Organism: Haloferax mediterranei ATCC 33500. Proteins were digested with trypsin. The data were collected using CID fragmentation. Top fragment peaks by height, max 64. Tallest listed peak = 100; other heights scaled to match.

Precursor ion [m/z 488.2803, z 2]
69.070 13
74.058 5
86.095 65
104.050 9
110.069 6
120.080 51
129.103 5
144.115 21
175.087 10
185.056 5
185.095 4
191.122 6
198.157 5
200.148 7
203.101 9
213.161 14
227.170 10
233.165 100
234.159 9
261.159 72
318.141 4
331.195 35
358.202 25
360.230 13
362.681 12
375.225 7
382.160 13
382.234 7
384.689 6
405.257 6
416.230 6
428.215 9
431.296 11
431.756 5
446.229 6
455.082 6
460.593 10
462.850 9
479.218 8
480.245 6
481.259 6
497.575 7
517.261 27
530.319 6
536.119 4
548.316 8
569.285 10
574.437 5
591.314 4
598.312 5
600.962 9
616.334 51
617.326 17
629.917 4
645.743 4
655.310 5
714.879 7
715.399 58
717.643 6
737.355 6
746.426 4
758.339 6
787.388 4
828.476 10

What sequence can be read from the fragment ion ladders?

The precursor ion at m/z 488.2803 carries charge 2+, so its neutral mass is 974.546 Da.

y ions in order from the C-terminus, measured from water plus a proton (19.018):
y 331.195: +312.177 = a stretch of undetermined residues
y 446.229: +115.034 = D
y 517.261: +71.032 = A
y 616.334: +99.073 = V
y 715.399: +99.065 = V
y 828.476: +113.077 = L/I
Difference between MH+ and the last y ion: 147.08 = F

b series (read from the N-terminus; start 1.007, a proton):
b2 261.159: +260.152 = maybe F + L/I; order not shown
b3 360.230: +99.071 = V

Sequence with mass gaps: FLVVAD[312.177 Da]. Each L may be isoleucine.

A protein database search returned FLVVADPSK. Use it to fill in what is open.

Gap 312.177 -> PSK (312.180)
Its calculated mass is 974.544 Da, and the precursor gives 974.546.

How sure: very high
What each peak is:
* 86.095 = immonium L/I
* 120.080 = immonium F
* 129.103 = y1-H2O
* 213.161 = int. LV
* 233.165 = a2
* 261.159 = b2
* 331.195 = y3
* 358.202 = y7++
* 360.230 = b3
* 428.215 = y4-H2O
* 446.229 = y4
* 517.261 = y5
* 598.312 = y6-H2O
* 616.334 = y6
* 715.399 = y7
* 828.476 = y8